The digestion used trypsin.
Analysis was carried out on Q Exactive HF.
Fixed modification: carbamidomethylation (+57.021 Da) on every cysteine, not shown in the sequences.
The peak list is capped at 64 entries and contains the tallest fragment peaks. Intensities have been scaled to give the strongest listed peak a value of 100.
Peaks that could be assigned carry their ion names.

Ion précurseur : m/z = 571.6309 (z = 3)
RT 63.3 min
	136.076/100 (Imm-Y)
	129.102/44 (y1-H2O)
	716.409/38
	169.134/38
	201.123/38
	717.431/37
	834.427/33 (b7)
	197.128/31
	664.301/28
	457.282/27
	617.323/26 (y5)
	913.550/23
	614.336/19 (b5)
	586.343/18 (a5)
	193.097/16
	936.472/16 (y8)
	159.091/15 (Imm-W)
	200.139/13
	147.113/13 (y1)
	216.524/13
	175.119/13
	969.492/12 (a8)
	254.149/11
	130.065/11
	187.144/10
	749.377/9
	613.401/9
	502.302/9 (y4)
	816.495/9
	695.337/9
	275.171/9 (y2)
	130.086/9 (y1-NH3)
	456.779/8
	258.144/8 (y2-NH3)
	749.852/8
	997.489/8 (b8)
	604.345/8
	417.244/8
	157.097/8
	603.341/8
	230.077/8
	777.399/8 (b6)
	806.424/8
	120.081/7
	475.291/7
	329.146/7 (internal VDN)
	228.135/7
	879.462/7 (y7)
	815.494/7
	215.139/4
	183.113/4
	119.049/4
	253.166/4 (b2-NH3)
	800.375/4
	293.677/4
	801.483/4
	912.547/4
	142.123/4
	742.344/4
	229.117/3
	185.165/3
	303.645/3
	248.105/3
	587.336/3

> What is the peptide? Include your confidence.
LRGTWYGYVDNLQK (prob. 0.99)

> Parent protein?
DUF4391 domain-containing protein (IGS65_002690, A0AAX1K4G0), residues 142 to 155.

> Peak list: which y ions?
y1, y2, y4, y5, y7 and y8.